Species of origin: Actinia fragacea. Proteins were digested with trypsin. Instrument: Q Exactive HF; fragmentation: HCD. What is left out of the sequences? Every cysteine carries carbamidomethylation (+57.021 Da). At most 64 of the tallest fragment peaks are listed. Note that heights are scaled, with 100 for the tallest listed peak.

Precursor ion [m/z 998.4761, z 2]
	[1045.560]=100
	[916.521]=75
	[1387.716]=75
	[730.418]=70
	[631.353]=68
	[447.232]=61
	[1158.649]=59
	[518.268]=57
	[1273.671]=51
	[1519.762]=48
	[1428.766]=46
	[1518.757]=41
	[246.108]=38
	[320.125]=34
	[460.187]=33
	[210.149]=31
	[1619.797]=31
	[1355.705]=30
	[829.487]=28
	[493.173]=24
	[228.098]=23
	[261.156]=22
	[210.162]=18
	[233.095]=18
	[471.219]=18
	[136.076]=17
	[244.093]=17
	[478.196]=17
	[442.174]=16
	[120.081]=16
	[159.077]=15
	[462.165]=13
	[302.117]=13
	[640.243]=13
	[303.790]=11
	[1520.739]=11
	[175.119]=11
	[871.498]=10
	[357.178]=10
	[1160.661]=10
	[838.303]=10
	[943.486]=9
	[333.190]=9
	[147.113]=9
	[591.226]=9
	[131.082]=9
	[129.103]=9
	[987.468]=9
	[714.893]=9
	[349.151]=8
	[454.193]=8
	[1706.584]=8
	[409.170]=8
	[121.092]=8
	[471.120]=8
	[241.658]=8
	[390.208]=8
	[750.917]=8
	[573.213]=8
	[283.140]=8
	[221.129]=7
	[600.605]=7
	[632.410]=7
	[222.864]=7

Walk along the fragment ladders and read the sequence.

Neutral mass 1994.938 Da (precursor m/z 998.4761, 2+).

The y series is read from the C-terminus and starts from water plus a proton (19.018):
y1 175.119: +156.101 = R
y3 333.190: +158.071 = a mass that would fit A + S, or G + T
y4 390.208: +57.018 = G
y5 447.232: +57.024 = G
y6 518.268: +71.036 = A
y7 631.353: +113.085 = L/I
y8 730.418: +99.065 = V
y9 829.487: +99.069 = V
y10 916.521: +87.034 = S
y11 1045.560: +129.039 = E
y12 1158.649: +113.089 = L/I
y13 1273.671: +115.022 = D
y14 1387.716: +114.045 = N
y15 1518.757: +131.041 = M
y16 1619.797: +101.040 = T
Intact peptide (MH+) less the final y ion: 376.15 = an unassigned stretch

The b ions, taken from the N-terminus, build up from a proton (1.007):
b2 159.077: +158.070 = a mass that would fit A + S, or G + T
b3 246.108: +87.031 = S
b5 478.196: +232.088 = a mass that would fit M + T
b 838.303: +360.107 = an unassigned stretch

Joining the ladders at b 246.108 and y 1619.797: 131.05 = M

These singly charged ions give only part of the sequence: [158.070]SMTMNDLESVVLAGG[158.071]R. L is written for L/I.

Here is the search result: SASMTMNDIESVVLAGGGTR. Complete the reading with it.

SA weighs 158.069, for the gap of 158.070.
GT weighs 158.069, for the gap of 158.071.
Peptide mass: 1994.940 Da (calculated).

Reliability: almost certain
Ion assignments: 1045.560 = y11, 916.521 = y10, 1387.716 = y14, 730.418 = y8, 631.353 = y7, 447.232 = y5, 1158.649 = y12, 518.268 = y6, 1273.671 = y13, 1519.762 = y15 iso1, 1518.757 = y15, 246.108 = b3, 320.125 = internal-SMT, 460.187 = b5-H2O, 1619.797 = y16, 829.487 = y9, 228.098 = b3-H2O, 233.095 = internal-MT, 478.196 = b5, 159.077 = b2, 462.165 = internal-TMND, 302.117 = internal-SMT-H2O, 175.119 = y1, 838.303 = b8, 333.190 = y3, 591.226 = b6-H2O, 131.082 = a2, 390.208 = y4